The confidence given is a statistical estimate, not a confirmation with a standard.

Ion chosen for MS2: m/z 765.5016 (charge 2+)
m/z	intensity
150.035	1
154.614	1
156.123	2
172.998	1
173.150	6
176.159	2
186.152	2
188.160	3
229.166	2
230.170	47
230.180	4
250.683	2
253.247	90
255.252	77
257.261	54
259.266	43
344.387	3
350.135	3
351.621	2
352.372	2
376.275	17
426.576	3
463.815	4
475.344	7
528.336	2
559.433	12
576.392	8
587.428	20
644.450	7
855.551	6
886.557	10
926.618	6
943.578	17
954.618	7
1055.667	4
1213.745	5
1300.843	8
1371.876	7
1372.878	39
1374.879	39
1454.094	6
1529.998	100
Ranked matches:
1) [+229.1629]-K[+229.1629]GPGGVTVK[+229.1629], probability 99%
PTMs: a TMT 6/10/11-plex tag on the N-terminus, a TMT 6/10/11-plex tag on K1 and a TMT 6/10/11-plex tag on K9; Mass error: -1.5 ppm; Intensity explained: 40%; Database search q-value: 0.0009; Organism: Pisum sativum; Precursor neutral mass: 1528.989 Da; Stretches of unproven order: P3-G5
Annotated peaks: 230.170 cleaved tag, 376.275 y1, 475.344 y2, 528.336 b7++, 559.433 a1, 576.392 y3, 587.428 b1, 644.450 b2, 855.551 b5, 886.557 y7, 926.618 a6, 943.578 y8, 954.618 b6, 1055.667 b7, 1529.998 prec

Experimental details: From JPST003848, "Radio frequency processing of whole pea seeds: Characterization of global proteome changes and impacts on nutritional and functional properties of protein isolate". Species sampled: Lathyrus oleraceus subsp. oleraceus. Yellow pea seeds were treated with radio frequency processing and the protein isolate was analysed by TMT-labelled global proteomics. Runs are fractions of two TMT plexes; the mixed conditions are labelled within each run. Sample conditions: material: seed protein isolate. Proteolysis: trypsin. Spectrometer: Q Exactive.